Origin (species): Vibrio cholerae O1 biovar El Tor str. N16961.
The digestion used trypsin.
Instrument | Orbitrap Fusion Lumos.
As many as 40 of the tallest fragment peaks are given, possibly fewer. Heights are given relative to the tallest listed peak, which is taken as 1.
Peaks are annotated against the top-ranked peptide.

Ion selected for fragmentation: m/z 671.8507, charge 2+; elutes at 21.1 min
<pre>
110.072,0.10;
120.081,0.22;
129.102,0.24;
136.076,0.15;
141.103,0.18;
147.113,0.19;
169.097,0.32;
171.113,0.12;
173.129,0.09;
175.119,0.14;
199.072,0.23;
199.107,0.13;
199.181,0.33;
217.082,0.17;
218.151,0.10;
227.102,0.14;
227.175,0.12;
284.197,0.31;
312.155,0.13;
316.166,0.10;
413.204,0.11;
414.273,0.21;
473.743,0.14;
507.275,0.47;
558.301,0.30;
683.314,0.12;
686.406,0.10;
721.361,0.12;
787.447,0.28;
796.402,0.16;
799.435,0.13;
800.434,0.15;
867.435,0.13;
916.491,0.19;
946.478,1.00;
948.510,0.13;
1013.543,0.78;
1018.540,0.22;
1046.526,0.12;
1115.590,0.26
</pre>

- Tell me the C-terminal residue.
  Lysine, K.

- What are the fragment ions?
  110.07 immonium H, 120.08 immonium F, 129.10 y1-H2O, 147.11 y1, 199.07 b2-H2O, 217.08 b2, 218.15 y2, 312.16 b3-H2O, 507.28 y9^2, 683.31 PETFAH internal, 686.41 y6, 787.45 y7, 916.49 y8, 1013.54 y9

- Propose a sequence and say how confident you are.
  ESLPETFAHLAK 99%

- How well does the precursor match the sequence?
  The expected m/z is 671.8537, making the error -4.5 ppm.

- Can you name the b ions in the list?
  b2.

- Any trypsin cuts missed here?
  It has none.

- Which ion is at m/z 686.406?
  m/z 686.406 is y6: the last 6 residues (FAHLAK), charge 1+.